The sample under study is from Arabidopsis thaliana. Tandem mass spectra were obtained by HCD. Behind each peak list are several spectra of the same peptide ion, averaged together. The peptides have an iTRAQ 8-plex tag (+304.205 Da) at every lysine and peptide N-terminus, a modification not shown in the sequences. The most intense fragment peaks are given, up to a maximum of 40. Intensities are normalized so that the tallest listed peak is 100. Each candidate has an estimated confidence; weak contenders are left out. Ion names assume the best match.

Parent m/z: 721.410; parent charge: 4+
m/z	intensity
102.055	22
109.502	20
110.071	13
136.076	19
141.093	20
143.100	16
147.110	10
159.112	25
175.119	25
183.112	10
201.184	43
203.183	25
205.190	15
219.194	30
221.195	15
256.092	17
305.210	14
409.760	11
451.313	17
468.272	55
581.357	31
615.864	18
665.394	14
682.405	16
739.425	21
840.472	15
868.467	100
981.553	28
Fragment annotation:
| m/z | ion |
|---|---|
| 175.119 | y_1 +R |
| 409.760 | y_5++ |
| 615.864 | y_9++ |
| 665.394 | y_10++ +V |
| 468.272 | b_1 +Y |
| 581.357 | b_2 +L |
| 682.405 | b_3 +T |
| 739.425 | b_4 +G |
| 868.467 | b_5 +E |
| 981.553 | b_6 +I |
| 840.472 | a_5 |
| 102.055 | immonium E |
| 136.076 | immonium Y |
| 305.210 | tag ion |
Matches:
#1 YLTGEIISVGSEVGQQVGPGKR [fairly high]
Matched intensity: 58%